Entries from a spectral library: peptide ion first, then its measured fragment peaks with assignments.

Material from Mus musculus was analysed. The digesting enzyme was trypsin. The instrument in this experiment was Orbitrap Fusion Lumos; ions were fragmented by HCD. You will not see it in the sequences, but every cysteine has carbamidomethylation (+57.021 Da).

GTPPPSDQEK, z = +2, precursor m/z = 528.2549
126.054 -> 121;
129.101 -> 185 = y1-H2O;
130.085 -> 50 = y1-NH3;
131.080 -> 74 = a2;
131.117 -> 24;
141.101 -> 22;
147.112 -> 101 = y1;
159.075 -> 46 = b2;
167.089 -> 22;
167.117 -> 49 = internal PP-CO;
175.118 -> 90;
186.123 -> 26;
195.112 -> 76 = internal PP;
204.131 -> 21;
207.088 -> 29;
210.122 -> 32;
212.102 -> 26;
223.155 -> 31;
225.099 -> 30;
238.118 -> 47 = b3-H2O;
244.165 -> 72;
251.150 -> 39;
252.108 -> 47;
315.201 -> 28;
352.167 -> 170 = y6^2+;
386.202 -> 29 = y3-H2O;
387.188 -> 47 = y3-NH3;
397.172 -> 108 = internal PPSD;
400.693 -> 1000 = y7^2+;
404.214 -> 66 = y3;
427.228 -> 21;
428.177 -> 29 = internal PSDQ;
449.219 -> 555 = y8^2+;
451.246 -> 24;
459.754 -> 22;
492.211 -> 21;
494.223 -> 68 = internal PPPSD;
506.266 -> 23;
510.261 -> 34;
511.257 -> 54;
519.252 -> 79 = parent-H2O^2+;
519.766 -> 145;
520.281 -> 80;
525.232 -> 46 = internal PPSDQ;
557.226 -> 53;
606.273 -> 100 = y5;
626.276 -> 25;
654.272 -> 88 = internal PPSDQE;
672.285 -> 83;
685.329 -> 35;
703.326 -> 771 = y6;
751.326 -> 39;
764.415 -> 23;
769.355 -> 32;
782.360 -> 53 = y7-H2O;
787.415 -> 43;
797.398 -> 21;
800.377 -> 931 = y7;
814.419 -> 33;
853.439 -> 36;
858.453 -> 35;
897.429 -> 157 = y8;
899.446 -> 24;
901.463 -> 109
Match probability: 99%

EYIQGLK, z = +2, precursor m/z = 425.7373
120.080 -> 149;
127.086 -> 54;
129.102 -> 423 = y1-H2O;
130.086 -> 264 = y1-NH3;
131.117 -> 63;
136.075 -> 742 = imm. Y;
143.118 -> 135 = internal GL-CO;
146.060 -> 33;
147.112 -> 631 = y1;
153.065 -> 34;
157.133 -> 69;
158.092 -> 57 = internal QG-CO;
159.092 -> 38;
168.076 -> 89;
171.113 -> 39 = internal GL;
175.119 -> 218;
183.149 -> 34;
186.087 -> 112 = internal QG;
202.087 -> 97;
219.113 -> 40;
220.098 -> 56;
223.155 -> 66;
233.094 -> 45;
240.171 -> 89;
242.150 -> 157 = internal IQ;
247.108 -> 823;
249.161 -> 77;
250.119 -> 179;
251.151 -> 46;
260.197 -> 179 = y2;
261.155 -> 67;
265.118 -> 519 = a2;
271.175 -> 56;
275.103 -> 65 = b2-H2O;
281.161 -> 61;
282.145 -> 41;
288.202 -> 45;
293.115 -> 58 = b2;
299.172 -> 439 = internal IQG;
317.219 -> 803 = y3;
360.194 -> 71;
375.239 -> 52;
382.212 -> 35;
384.262 -> 75;
385.259 -> 41;
388.187 -> 54 = b3-H2O;
393.223 -> 45;
409.254 -> 36;
410.239 -> 35;
428.252 -> 1000 = y4-NH3;
442.279 -> 218;
445.278 -> 561 = y4;
523.327 -> 133;
558.362 -> 632 = y5;
565.276 -> 88;
566.277 -> 152;
573.315 -> 263;
593.343 -> 38;
600.386 -> 83;
632.344 -> 37;
633.343 -> 55;
713.468 -> 79;
721.425 -> 75 = y6;
746.363 -> 80
Match probability: 99%

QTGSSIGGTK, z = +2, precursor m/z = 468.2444
127.086 -> 51;
129.102 -> 431 = y1-H2O;
130.086 -> 106 = y1-NH3;
133.043 -> 89;
140.071 -> 107;
147.113 -> 198 = y1;
155.081 -> 374;
157.133 -> 116;
173.092 -> 590;
183.076 -> 281;
183.113 -> 94;
184.108 -> 100;
185.092 -> 105;
195.076 -> 88;
201.087 -> 326;
202.082 -> 102;
212.103 -> 45 = b2-H2O;
213.087 -> 54 = b2-NH3;
226.119 -> 128;
228.134 -> 141;
244.129 -> 146;
248.069 -> 135;
248.161 -> 69 = y2;
261.155 -> 365;
268.166 -> 55;
275.080 -> 64;
276.063 -> 44;
296.160 -> 72;
305.182 -> 76 = y3;
315.165 -> 65;
344.103 -> 69;
345.085 -> 53;
362.111 -> 99;
362.204 -> 314 = y4;
363.098 -> 57;
365.183 -> 117;
386.146 -> 50;
404.159 -> 94;
408.154 -> 50;
421.186 -> 323;
450.231 -> 116;
459.237 -> 235 = parent-H2O^2+;
475.286 -> 91 = y5;
490.209 -> 63;
491.194 -> 50;
497.224 -> 43;
508.217 -> 811;
518.202 -> 60;
562.316 -> 194 = y6;
570.196 -> 41;
587.223 -> 48;
588.207 -> 71;
604.247 -> 96;
605.232 -> 634;
622.258 -> 1000;
633.224 -> 102;
649.349 -> 89 = y7;
670.315 -> 55 = b8-H2O;
688.353 -> 45 = y8-H2O;
706.369 -> 268 = y8;
718.314 -> 113;
735.339 -> 389;
806.381 -> 93;
807.409 -> 83 = y9
Match probability: 99%

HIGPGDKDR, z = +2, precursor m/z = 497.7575
129.101 -> 20;
136.074 -> 25;
138.065 -> 33;
175.119 -> 116 = y1;
178.134 -> 56;
183.944 -> 14;
198.091 -> 15;
206.128 -> 18;
207.110 -> 26;
223.155 -> 594 = a2;
223.205 -> 30;
251.150 -> 307 = b2;
290.159 -> 43 = b3-H2O;
308.176 -> 23 = b3;
344.173 -> 27 = y6^2+;
372.687 -> 42 = y7^2+;
418.241 -> 144 = y3;
429.226 -> 46 = y8^2+;
480.237 -> 53;
488.754 -> 24 = parent-H2O^2+;
559.974 -> 18;
577.284 -> 25;
590.295 -> 16 = y5;
687.342 -> 117 = y6;
726.350 -> 49 = y7-H2O;
727.333 -> 53 = y7-NH3;
744.365 -> 1000 = y7;
760.384 -> 24;
857.449 -> 288 = y8
Match probability: 99%